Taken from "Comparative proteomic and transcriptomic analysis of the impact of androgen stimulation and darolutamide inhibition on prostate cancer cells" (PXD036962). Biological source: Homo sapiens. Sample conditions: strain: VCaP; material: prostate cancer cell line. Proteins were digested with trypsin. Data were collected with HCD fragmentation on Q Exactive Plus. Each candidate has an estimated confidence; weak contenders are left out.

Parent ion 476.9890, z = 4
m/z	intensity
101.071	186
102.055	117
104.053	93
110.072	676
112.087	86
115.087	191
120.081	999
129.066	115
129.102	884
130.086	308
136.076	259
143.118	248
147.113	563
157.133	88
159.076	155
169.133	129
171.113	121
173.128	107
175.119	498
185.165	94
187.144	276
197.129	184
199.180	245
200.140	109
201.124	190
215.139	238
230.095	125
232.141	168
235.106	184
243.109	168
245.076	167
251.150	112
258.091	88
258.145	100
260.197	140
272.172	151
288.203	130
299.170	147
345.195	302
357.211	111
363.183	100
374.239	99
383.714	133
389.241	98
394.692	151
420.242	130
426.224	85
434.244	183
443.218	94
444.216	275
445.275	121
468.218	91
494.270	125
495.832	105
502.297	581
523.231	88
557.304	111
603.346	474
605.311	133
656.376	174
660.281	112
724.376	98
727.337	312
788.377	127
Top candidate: KDIHFM(ox)PC(cam)SGLTGANIK
Probability: 50%
Alternative assignments: KDIHFM(ox)PC(cam)SGLTGANLK - 50%
Marked peaks (first sequence):
y1	147.11
y2	260.20
y3	374.24
y4	445.28
y5	502.30
y6	603.35
b3	357.21
b4	494.27
b6	788.38
b6++	394.69
b7++	443.22
b8++	523.23
y1-H2O	129.10
y1-NH3	130.09
b6-CH4SO	724.38
int GAN	243.11
int SGL	258.15
int ANI	299.17
imm. M	104.05
imm. H	110.07
imm. F	120.08